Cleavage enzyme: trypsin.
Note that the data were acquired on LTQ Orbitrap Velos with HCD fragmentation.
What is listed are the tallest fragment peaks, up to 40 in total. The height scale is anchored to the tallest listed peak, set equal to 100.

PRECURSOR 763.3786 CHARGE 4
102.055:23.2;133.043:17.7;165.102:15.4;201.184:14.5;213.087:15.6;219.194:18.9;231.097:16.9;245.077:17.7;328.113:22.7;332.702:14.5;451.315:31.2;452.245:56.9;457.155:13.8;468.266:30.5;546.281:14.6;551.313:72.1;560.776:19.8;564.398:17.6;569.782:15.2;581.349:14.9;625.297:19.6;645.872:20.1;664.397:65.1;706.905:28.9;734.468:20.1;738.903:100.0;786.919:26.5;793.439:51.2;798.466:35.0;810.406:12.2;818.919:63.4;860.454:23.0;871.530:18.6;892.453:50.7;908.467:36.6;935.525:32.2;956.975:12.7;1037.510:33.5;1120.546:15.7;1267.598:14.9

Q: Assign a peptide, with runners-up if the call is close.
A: [iTRAQ8plex]-M[Oxidation]VIEDETEFC[Carbamidomethyl]GEELLHSM[Oxidation]LK[iTRAQ8plex]
Estimated probability: 99%
Other contenders: none

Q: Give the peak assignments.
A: 451.315 = y1, 564.398 = y2, 798.466 = y4, 935.525 = y5, 468.266 = y5++, 581.349 = y7++, 645.872 = y8++, 738.903 = y10++, 818.919 = y11++, 546.281 = y11+++, 892.453 = y12++, 956.975 = y13++, 452.245 = b1, 551.313 = b2, 664.397 = b3, 793.439 = b4, 908.467 = b5, 1037.510 = b6, 1267.598 = b8, 734.468 = y4-CH4SO, 871.530 = y5-CH4SO, 706.905 = y10-CH4SO++, 786.919 = y11-CH4SO++, 810.406 = y11-NH3++, 860.454 = y12-CH4SO++, 1120.546 = b7-H2O, 213.087 = int. ET-H2O, 231.097 = int. ET, 245.077 = int. ED, 102.055 = imm E, 133.043 = imm C(cam)

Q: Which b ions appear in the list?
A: b1, b2, b3, b4, b5, b6 and b8.

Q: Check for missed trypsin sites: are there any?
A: None.

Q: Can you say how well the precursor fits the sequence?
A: The m/z calculates to 763.3800, so the error is -1.8 ppm.